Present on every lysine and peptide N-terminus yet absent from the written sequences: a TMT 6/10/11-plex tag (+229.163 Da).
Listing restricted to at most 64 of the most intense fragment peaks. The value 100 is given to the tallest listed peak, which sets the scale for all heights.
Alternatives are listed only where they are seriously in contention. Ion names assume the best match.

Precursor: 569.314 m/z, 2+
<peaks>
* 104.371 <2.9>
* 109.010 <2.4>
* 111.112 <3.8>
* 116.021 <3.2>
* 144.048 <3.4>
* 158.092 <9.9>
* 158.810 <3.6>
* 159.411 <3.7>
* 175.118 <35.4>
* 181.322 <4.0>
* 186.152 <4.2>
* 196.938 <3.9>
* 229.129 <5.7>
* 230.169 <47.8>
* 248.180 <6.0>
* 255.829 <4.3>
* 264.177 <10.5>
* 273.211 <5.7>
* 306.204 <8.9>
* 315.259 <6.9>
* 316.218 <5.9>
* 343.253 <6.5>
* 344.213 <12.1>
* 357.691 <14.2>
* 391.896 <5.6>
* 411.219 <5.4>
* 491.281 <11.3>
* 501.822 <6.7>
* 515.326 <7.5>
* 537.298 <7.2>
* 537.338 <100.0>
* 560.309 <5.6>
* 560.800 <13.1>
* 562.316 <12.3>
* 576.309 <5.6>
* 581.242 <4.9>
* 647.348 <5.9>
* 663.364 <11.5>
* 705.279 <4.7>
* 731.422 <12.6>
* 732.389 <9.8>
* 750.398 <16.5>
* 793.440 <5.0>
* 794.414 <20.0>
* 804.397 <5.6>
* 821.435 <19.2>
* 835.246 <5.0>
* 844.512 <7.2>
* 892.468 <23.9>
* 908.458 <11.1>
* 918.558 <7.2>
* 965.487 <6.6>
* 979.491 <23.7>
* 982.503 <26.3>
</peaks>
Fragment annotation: 175.118 [y1], 576.309 [y6], 647.348 [y7], 794.414 [y8], 344.213 [b1], 491.281 [b2], 562.316 [b3], 663.364 [b4], 750.398 [b5], 821.435 [b6], 892.468 [b7], 158.092 [y1-NH3], 229.129 [y2-NH3], 732.389 [b5-H2O], 316.218 [a1], 793.440 [a6], 560.309 [precursor-H2O++], 560.800 [precursor-NH3++], 230.169 [intact tag]
Peptide call: NFATSAAAR
Conf.: very strong
Calculated monoisotopic mass: 1136.6141 Da
Backbone bonds with an ion: 8 of 8
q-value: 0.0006
Precursor neutral mass: 1136.613 Da
Residues the ladder does not order: none

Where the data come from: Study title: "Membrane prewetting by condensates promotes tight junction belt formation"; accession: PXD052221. The sample derives from Canis lupus familiaris. Recorded for this sample: strain: MDCK-II. Proteins were proteolysed with trypsin. The instrument in this experiment was Orbitrap Fusion Lumos.